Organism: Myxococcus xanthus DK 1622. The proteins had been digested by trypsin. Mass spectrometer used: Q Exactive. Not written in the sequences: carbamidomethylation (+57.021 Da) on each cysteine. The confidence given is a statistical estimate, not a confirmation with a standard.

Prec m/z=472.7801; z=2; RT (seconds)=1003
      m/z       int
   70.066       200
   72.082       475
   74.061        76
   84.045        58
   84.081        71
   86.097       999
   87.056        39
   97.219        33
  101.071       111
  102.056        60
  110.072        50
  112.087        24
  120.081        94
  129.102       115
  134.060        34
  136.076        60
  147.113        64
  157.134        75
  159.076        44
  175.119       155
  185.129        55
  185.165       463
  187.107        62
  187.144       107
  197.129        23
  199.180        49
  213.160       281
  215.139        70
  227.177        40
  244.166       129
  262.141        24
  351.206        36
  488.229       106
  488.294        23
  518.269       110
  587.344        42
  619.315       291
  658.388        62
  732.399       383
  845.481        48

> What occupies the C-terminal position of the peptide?
R, that is, arginine.

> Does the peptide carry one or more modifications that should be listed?
No modification to report.

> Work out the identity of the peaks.
86.097 is imm(L/I); 72.082 is imm(V); 185.165 is a2+; 732.399 is y7+; 619.315 is y6+; 213.160 is b2+; 175.119 is y1+; 518.269 is y5+; 187.144 is internal LT-CO; 74.061 is imm(T); 215.139 is internal LT; 199.180 is internal LL-CO; 845.481 is y8+; 227.177 is internal LL; 87.056 is imm(N); 112.087 is imm(R-NH3); 197.129 is internal LT-H2O

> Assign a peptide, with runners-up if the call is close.
1) VLLTSNAAR (99%)

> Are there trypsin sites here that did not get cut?
No.